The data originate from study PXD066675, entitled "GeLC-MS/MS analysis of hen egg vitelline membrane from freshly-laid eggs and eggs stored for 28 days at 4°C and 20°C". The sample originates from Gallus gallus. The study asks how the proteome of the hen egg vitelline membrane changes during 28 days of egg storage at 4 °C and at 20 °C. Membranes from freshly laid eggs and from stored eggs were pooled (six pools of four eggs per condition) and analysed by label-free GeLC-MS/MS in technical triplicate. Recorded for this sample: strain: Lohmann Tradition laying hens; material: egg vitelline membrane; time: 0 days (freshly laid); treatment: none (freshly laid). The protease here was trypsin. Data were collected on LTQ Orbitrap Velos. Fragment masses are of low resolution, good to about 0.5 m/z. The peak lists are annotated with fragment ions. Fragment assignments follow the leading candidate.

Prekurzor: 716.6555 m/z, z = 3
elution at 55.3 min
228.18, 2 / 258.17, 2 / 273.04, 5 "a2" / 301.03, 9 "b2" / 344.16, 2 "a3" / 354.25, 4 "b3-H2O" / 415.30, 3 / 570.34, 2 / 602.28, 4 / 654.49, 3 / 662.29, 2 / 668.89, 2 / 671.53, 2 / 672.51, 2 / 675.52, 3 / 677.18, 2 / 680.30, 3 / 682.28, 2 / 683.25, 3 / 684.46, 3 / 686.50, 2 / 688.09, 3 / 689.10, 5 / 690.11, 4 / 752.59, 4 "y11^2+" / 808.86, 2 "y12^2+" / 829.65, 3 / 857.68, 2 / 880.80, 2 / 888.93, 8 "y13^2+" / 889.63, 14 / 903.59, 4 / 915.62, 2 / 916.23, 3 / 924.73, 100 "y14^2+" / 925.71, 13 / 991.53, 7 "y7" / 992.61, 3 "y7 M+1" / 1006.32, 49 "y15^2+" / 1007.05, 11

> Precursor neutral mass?
2146.945 Da, where the mass equals 3 times (m/z − 1.00728).

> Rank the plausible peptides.
HYAC(cam)IQRVEGYC(cam)SWYR
Reliability: very strong
Other candidates: nothing close

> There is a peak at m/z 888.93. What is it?
Peak m/z 888.93 -> y13^2+: the last 13 residues (CIQRVEGYCSWYR), charge 2+.